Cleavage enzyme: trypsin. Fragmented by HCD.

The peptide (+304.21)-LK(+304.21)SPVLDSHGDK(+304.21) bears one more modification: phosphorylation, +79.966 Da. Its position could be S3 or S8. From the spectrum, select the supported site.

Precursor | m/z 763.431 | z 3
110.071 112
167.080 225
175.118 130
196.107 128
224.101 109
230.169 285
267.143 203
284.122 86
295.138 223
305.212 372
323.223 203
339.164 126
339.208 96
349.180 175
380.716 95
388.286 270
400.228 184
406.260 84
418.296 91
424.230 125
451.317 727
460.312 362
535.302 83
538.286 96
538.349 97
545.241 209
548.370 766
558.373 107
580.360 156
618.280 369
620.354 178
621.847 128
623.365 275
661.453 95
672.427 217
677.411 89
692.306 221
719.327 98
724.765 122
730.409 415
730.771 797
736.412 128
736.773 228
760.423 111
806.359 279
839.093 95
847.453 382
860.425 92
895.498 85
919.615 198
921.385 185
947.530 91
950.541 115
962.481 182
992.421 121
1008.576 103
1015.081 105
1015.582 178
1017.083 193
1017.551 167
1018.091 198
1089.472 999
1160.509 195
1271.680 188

Judged by y5 at 847.453, y6 at 962.481 and y9 at 1271.680, the fit is to S3 and not to S8. The site is S3, that is, (+304.21)-LK(+304.21)S(+79.97)PVLDSHGDK(+304.21).

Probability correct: 0.99
Ions assigned:
immonium H	110.07
whole tag	305.21
y4++	380.72
b1	418.30
y5++	424.23
y1	451.32
b3-H3PO4++	460.31
y7++	538.29
b5-H3PO4++	558.37
y3	623.37
b7-H3PO4++	672.43
precursor-H3PO4+++	730.77
y4	760.42
y5	847.45
b3-H3PO4	919.62
y6	962.48
y9	1271.68